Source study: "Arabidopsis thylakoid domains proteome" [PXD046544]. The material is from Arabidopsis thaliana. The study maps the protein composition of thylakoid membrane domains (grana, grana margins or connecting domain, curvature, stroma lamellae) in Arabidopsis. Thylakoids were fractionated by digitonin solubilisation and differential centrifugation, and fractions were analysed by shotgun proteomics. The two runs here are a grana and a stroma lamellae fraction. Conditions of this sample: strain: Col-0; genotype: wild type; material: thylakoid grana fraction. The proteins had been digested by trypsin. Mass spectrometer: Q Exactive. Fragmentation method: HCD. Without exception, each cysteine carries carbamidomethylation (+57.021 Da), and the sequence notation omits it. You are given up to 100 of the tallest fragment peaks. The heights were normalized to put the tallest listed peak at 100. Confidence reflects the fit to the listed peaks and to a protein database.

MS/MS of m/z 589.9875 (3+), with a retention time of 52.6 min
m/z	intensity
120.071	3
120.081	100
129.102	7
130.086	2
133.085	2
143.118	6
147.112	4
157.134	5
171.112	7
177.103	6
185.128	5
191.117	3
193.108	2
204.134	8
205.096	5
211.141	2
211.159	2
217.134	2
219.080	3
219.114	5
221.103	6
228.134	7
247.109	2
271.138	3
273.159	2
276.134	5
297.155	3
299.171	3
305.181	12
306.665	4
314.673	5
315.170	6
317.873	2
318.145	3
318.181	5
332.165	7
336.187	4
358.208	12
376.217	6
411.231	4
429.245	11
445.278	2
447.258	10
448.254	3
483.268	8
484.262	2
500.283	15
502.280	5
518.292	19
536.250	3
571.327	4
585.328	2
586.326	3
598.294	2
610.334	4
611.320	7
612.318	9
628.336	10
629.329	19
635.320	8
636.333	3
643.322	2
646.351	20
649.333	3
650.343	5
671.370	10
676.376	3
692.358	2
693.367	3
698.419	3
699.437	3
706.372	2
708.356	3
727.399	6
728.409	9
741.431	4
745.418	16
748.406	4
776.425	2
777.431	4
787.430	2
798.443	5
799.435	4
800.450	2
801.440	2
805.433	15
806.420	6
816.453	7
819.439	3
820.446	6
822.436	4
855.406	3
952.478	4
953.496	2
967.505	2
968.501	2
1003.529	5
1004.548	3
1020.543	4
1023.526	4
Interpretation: LAM(ox)VGFLGFAVQAAATGK (confidence 99%)
PTMs: oxidation on M3
Elemental formula: C81H130N20O22S
Explained intensity: 70%
Backbone bonds with an ion: 14 of 17
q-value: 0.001
Observed mass: 1766.941 Da
Residues whose order the peaks leave open: L1-A2, V4-F6
Interpreted peaks: 120.081 imm(F), 129.102 y1-H2O+, 130.086 y1-NH3+, 143.118 internal LG-CO, 147.112 y1+, 157.134 a2+, 171.112 internal LG, 177.103 internal GF-CO, 185.128 b2+, 191.117 internal FA-CO, 204.134 y2+, 205.096 internal GF, 219.080 internal AM(ox), 219.114 internal FA, 228.134 internal VQ, 247.109 internal M(ox)V, 271.138 internal QAA, 276.134 internal GFA, 299.171 internal AVQ, 305.181 y3+, 314.673 y7-H2O++, 315.170 y7-NH3++, 318.145 internal AM(ox)V, 318.181 internal GFL, 332.165 b3+, 358.208 y4-H2O+, 376.217 y4+, 429.245 y5-H2O+, 447.258 y5+, 500.283 y6-H2O+, 518.292 y6+, 571.327 b6-CH4SO+, 628.336 y7-H2O+, 629.329 y7-NH3+, 635.320 b6+, 646.351 y7+, 727.399 y8-H2O+, 741.431 b8-CH4SO+, 745.418 y8+, 748.406 b7+, 777.431 a8+, 798.443 y9-H2O+, 799.435 y9-NH3+, 805.433 b8+, 816.453 y9+, 1003.529 y11-NH3+, 1020.543 y11+, 1023.526 b10+